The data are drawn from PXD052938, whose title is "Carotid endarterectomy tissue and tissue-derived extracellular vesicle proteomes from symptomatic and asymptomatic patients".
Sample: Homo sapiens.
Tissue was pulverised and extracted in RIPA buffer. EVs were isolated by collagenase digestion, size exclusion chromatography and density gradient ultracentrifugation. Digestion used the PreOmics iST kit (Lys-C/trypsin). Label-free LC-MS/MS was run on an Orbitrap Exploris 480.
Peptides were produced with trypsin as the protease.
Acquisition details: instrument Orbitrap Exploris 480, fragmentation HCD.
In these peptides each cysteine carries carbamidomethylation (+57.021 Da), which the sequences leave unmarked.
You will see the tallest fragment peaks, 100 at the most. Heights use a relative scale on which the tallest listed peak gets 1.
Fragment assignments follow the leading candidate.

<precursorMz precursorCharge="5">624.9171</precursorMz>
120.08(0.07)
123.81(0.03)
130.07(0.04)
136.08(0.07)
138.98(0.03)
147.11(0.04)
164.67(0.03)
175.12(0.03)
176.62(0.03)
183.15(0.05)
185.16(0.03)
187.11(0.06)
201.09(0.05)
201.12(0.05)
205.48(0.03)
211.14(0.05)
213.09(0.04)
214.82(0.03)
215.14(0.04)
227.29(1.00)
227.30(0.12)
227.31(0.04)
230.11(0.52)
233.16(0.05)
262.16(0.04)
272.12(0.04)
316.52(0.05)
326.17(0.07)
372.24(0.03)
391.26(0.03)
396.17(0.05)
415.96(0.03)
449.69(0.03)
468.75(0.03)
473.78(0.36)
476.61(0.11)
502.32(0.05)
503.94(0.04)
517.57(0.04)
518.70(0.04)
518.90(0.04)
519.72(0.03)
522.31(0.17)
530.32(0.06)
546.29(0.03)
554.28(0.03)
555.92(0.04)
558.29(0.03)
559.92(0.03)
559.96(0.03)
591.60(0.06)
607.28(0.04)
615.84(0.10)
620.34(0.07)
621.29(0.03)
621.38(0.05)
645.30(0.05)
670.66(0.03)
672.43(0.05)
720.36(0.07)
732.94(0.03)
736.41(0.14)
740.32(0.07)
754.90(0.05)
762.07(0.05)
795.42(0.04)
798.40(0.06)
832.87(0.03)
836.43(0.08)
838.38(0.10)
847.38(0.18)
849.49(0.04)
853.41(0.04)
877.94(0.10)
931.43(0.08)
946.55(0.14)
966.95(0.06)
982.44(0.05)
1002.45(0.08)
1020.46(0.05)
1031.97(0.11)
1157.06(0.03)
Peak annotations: 175.12 -> y1, 187.11 -> b2, 272.12 -> internal PSS, 326.17 -> internal PLD, 473.78 -> y8++, 476.61 -> y13+++, 522.31 -> y4, 530.32 -> y9++, 621.29 -> b19+++, 621.38 -> y5, 736.41 -> y6, 838.38 -> b17-H2O++, 847.38 -> b17++, 849.49 -> y7, 931.43 -> b19++, 946.55 -> y8, 966.95 -> b20++
ID: VSGM[+15.9949]NPSSVVHHVSDSGPAAELPLDVPHIR (high, 90%)
PTMs: oxidation on M4
Precursor mass error: +1.1 ppm
Intensity explained: 28%
Cleavages seen: 11 of 29
Source protein: Trem-like transcript 1 protein (TREML1, Q86YW5)
Residues: 204-233
Organism: Homo sapiens
Precursor neutral mass: 3119.549 Da
Residues whose order the peaks leave open: V1-S2, G3-G17, P18-A19, P27-I29